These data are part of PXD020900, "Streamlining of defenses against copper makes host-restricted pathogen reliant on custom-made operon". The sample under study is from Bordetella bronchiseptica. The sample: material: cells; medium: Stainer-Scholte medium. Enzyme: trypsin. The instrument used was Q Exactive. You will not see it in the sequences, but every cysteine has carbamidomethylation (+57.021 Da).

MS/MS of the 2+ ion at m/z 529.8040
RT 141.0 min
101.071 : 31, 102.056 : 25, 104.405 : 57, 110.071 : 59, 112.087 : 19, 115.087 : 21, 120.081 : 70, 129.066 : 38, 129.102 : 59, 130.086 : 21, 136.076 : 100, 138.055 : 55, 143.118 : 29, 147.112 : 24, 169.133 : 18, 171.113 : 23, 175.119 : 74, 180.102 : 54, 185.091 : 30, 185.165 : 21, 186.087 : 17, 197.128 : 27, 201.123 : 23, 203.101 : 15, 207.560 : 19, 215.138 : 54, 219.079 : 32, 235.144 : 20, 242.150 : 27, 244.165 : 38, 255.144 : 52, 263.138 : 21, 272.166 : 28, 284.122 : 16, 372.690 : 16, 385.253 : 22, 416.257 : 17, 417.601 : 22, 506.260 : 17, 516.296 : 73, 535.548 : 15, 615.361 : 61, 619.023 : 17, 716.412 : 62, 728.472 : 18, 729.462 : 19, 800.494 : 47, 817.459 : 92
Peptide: AGITTVMLPR
Reliability: high
Other possibilities: none in contention
Elemental formula: C46H83N13O13S
Intensity explained: 34%
Bond coverage: 8 of 9
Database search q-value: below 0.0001
From protein: Lon protease (lon_1, A0ABR4RBB9)
Residues: 725-734
Organism: Bordetella bronchiseptica
Measured neutral mass: 1057.593 Da
Peak labels: y1 = 175.119; y2 = 272.166; y3 = 385.253; y4 = 516.296; y5 = 615.361; y6 = 716.412; y7 = 817.459; b2 = 129.066; b3 = 242.150; y2-NH3 = 255.144; a2 = 101.071; imm R-NH3 = 112.087